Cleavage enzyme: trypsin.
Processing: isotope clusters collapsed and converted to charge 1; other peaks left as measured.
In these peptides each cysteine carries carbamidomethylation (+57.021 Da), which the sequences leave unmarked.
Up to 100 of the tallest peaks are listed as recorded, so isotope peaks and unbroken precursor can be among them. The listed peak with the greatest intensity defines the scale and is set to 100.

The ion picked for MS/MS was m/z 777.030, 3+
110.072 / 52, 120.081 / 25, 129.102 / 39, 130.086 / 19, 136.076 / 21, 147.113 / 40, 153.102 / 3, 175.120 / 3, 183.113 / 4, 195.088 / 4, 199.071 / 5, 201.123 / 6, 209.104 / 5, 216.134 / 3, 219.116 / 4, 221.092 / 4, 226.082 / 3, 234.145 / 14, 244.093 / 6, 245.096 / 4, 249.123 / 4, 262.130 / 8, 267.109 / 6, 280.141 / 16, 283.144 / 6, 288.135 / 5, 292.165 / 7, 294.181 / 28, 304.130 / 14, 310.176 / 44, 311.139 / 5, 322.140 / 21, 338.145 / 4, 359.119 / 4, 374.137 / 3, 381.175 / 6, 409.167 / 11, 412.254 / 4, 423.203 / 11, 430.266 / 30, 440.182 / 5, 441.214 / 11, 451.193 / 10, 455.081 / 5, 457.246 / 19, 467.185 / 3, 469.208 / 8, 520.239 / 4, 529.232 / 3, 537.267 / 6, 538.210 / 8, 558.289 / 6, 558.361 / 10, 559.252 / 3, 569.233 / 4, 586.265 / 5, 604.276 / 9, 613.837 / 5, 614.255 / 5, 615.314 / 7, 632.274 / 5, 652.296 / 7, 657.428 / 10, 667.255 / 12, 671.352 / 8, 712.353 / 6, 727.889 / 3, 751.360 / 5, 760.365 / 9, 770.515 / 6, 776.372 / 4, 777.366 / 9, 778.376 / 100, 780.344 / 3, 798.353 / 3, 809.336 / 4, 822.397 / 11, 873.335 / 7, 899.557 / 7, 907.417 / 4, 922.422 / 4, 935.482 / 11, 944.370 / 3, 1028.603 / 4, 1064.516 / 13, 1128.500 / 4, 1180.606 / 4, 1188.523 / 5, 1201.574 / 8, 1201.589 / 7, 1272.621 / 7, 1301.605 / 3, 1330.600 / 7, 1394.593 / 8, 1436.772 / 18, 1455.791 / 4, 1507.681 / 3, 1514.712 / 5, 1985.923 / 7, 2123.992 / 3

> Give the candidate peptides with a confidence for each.
1) AAHGM(+15.99)QNM(+15.99)ALAHEIAVDQDFK (99%)

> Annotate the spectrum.
immonium H	110.072
immonium F	120.081
y1-H2O	129.102
y1-NH3	130.086
y1	147.113
b3-H2O	262.130
b3	280.141
y2	294.181
internal AHE	338.145
internal DQD	359.119
y4-NH3	520.239
b10 2+	529.232
y4	537.267
y5	652.296
y6	751.360
b8-CH4SO	809.336
y7	822.397
b8	873.335
y8	935.482
b9	944.370
y9	1064.516
b11	1128.500
y10	1201.589
y11	1272.621
b13-CH4SO	1330.600
b13	1394.593
b14	1507.681
b15-CH4SO	1514.712

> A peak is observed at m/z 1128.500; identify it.
The ion at m/z 1128.500 is b11, corresponding to the first 11 residues (AAHGMQNMALA), charge 1+.